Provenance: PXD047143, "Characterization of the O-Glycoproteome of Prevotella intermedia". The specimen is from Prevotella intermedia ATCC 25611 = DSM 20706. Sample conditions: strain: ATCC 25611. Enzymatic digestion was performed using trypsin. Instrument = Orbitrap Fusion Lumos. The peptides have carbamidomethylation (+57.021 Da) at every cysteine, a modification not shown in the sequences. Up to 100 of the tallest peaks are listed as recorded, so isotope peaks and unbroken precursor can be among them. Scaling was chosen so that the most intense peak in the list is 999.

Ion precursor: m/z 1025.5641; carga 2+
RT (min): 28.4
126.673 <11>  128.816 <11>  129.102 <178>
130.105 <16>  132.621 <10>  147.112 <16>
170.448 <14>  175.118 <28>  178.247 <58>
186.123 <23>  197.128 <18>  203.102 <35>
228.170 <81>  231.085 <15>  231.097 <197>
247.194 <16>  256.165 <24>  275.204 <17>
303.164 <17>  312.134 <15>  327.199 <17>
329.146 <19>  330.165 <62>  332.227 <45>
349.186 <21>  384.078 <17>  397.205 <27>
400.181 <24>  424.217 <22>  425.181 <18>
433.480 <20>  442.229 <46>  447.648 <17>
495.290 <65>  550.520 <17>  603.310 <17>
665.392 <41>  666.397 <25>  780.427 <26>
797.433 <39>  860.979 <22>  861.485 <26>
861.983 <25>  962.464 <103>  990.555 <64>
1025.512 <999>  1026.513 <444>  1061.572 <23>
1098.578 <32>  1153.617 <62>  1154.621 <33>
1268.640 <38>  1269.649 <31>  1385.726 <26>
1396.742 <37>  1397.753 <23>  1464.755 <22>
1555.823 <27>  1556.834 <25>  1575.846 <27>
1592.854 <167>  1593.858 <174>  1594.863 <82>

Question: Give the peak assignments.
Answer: 129.102 -> y1-H2O+, 130.105 -> y1-H2O+ 13C, 147.112 -> y1+, 186.123 -> internal GK, 197.128 -> internal PV, 203.102 -> a2+, 228.170 -> internal VK, 231.097 -> b2+, 275.204 -> y2+, 330.165 -> b3+, 332.227 -> y3+, 349.186 -> internal YGK, 397.205 -> internal PIDA, 495.290 -> y4+, 603.310 -> internal PVKDY, 665.392 -> y6+, 666.397 -> y6+ 13C, 780.427 -> y7+, 860.979 -> y15++, 861.485 -> y15++ 13C, 861.983 -> y15++ 13C2, 990.555 -> y9+, 1153.617 -> y10+, 1154.621 -> y10+ 13C, 1268.640 -> y11+, 1269.649 -> y11+ 13C, 1385.726 -> b12+, 1396.742 -> y12+, 1397.753 -> y12+ 13C, 1555.823 -> b14+, 1556.834 -> b14+ 13C, 1575.846 -> y14-NH3+, 1592.854 -> y14+, 1593.858 -> y14+ 13C, 1594.863 -> y14+ 13C2

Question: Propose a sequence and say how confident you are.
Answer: TEVKPVKDYPIDAVYGKK
P(correct): 99%

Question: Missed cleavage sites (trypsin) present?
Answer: The number of missed sites is 2: after K7 and K17.